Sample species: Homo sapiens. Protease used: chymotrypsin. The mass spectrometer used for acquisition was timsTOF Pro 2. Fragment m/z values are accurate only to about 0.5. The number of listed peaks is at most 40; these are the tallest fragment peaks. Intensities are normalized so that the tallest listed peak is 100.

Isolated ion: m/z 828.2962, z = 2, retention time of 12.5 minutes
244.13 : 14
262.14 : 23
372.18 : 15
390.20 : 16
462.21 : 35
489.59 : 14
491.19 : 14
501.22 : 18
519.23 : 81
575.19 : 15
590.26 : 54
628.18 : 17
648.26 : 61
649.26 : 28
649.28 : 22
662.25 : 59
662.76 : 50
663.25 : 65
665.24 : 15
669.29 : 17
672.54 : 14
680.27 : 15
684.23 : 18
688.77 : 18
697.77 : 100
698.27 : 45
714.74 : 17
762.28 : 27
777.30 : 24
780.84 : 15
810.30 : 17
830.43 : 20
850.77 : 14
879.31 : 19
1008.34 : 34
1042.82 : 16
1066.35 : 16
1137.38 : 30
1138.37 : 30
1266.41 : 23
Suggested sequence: TSDSAGEECDAAEGAEN
Confidence: 99%
Modified residues: none | Error: -7.4 ppm | Bond coverage: 6 of 16 | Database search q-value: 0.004 | Observed mass: 1654.578 Da
Assignments:
244.13 → y2-H2O
262.14 → y2
372.18 → y4-H2O
390.20 → y4
462.21 → b5
491.19 → a6
501.22 → b6-H2O or y5-H2O
519.23 → y5 or b6
590.26 → y6
648.26 → b7
649.26 → b7 iso1
777.30 → b8
879.31 → y9
1008.34 → y10
1066.35 → b11
1137.38 → y11 or b12
1266.41 → b13